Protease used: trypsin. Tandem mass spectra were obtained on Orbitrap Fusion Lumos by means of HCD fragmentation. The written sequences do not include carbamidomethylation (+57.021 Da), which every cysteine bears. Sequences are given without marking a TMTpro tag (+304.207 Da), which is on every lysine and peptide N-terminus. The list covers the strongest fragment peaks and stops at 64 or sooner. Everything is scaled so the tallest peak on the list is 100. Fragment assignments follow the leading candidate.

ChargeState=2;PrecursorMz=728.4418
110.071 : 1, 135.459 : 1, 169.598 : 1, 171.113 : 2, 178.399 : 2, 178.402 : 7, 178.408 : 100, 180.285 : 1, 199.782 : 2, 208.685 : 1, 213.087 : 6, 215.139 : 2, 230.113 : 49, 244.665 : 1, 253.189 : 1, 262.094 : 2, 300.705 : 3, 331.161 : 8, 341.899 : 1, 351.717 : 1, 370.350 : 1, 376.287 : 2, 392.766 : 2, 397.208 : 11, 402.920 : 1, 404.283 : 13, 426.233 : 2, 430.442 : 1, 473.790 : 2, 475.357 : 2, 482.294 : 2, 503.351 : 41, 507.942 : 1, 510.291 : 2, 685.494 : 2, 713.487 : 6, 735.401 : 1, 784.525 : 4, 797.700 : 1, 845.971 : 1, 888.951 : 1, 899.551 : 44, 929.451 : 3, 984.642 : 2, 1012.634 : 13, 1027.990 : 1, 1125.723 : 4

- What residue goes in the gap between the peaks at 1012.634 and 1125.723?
  Subtraction gives 113.089, which matches the residue mass of leucine or isoleucine (L/I) (113.084).

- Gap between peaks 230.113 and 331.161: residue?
  A difference of 101.048 is observed; it matches threonine (T), residue mass 101.048.

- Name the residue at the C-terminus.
  N, asparagine.

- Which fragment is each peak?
  213.087 (y2-NH3+); 215.139 (internal IT); 230.113 (y2+); 331.161 (y3+); 376.287 (a1+); 397.208 (internal PLAD); 404.283 (b1+); 426.233 (y4-H2O+); 475.357 (a2+); 503.351 (b2+); 510.291 (internal PLADI); 685.494 (a4+); 713.487 (b4+); 784.525 (b5+); 899.551 (b6+); 984.642 (a7+); 1012.634 (b7+); 1125.723 (b8+)

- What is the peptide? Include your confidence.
  VVPLADIITPN (0.99)

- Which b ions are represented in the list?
  b1, b2, b4, b5, b6, b7 and b8.

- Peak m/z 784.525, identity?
  Ion: b5+. m/z: 784.525. Corresponds to the first 5 residues (VVPLA), charge 1+.